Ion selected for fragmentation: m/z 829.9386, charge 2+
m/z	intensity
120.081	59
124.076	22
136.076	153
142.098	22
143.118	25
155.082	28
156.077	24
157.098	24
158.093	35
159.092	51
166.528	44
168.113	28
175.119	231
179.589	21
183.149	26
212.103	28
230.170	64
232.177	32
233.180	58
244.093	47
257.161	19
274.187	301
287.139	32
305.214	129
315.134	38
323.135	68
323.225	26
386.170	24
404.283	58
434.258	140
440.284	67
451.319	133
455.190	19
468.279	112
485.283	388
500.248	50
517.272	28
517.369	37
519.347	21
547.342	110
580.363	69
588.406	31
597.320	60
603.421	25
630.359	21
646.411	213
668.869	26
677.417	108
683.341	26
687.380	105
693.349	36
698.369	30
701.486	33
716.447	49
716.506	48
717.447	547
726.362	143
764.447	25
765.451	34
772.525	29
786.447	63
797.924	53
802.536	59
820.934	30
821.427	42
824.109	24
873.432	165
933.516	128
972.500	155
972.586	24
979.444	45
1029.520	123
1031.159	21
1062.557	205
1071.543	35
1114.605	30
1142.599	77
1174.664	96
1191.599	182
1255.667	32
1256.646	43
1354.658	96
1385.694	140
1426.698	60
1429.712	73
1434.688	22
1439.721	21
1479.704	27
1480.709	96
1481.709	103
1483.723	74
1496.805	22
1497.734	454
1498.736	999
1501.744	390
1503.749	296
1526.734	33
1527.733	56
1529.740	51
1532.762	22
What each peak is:
imm. F 120.08
imm. Y 136.08
y1-17 158.09
y1 175.12
y2-17 257.16
y2 274.19
whole tag 305.21
a1 440.28
b1 468.28
y4-17 500.25
y4 517.27
b2 597.32
y5 630.36
y6 687.38
a3 698.37
b3 726.36
y7 786.45
prec-18^2 820.93
prec-17^2 821.43
b4 873.43
y8 933.52
b5 972.50
b6 1029.52
y9 1062.56
a7 1114.61
b7 1142.60
y10 1191.60
b8 1256.65
b9 1385.69
Interpretation: (+304.21)-YEEFVGLNEVR, 99%
Mods: a TMTpro tag on the N-terminus
Chemical formula: C69[13C]7H116N16[15N]2O23
Theoretical neutral mass: 1657.8636 Da
Precursor error: -0.6 ppm
Share of listed intensity explained: 32%
Backbone bonds with an ion: 10 of 10
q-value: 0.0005

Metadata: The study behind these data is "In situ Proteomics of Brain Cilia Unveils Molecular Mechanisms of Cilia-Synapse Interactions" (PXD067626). Origin (species): Mus musculus. Recorded for this sample: extract: streptavidin-enriched biotinylated proteins; fraction: fraction 4. Proteins were proteolysed with trypsin. The spectra were recorded with HCD fragmentation.